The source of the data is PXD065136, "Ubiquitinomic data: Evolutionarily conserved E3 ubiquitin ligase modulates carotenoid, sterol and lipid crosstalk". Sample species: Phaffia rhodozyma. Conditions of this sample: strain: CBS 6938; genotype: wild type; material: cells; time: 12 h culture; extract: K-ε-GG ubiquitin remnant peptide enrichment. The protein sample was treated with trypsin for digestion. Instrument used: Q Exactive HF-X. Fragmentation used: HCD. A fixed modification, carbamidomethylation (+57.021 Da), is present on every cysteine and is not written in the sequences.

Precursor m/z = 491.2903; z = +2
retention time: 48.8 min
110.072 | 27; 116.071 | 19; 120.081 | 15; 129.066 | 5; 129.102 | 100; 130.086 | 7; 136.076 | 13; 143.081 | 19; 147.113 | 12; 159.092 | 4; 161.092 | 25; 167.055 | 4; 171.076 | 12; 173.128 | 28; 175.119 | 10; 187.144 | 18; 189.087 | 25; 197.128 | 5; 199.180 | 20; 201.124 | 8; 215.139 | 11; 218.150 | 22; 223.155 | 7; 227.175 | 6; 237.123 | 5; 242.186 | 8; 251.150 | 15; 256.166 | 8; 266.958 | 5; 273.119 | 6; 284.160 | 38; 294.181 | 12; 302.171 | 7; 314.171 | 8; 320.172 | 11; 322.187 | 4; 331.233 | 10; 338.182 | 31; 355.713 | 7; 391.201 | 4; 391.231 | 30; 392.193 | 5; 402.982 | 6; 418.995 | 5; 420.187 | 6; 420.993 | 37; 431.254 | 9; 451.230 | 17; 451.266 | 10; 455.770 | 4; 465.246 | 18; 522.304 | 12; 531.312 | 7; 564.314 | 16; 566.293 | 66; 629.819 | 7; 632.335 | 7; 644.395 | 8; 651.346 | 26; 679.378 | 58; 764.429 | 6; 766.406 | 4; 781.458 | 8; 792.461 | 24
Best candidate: SIHLAEIKA - high, 99%
Formula: C44H76N12O13
Precursor error: +0.6 ppm
Intensity explained: 27%
Backbone bonds with an ion: 6 of 8
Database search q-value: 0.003
Source protein: 2-oxoglutarate dehydrogenase, mitochondrial (A0A0F7SJU1)
Protein's organism: Phaffia rhodozyma
Precursor neutral mass: 980.566 Da
Order not fixed by the main ion series: S1-I2, K8-A9
Fragment assignments: immonium H = 110.072, a2 = 173.128, b2 = 201.124, y2 = 218.150, int. LAE = 314.171, b3-H2O = 320.172, int. HLA = 322.187, y3 = 331.233, b3 = 338.182, y7++ = 391.231, int. HLAE = 451.230, b4 = 451.266, b5 = 522.304, y5 = 531.312, y6 = 644.395, b6 = 651.346, b7 = 764.429, y7 = 781.458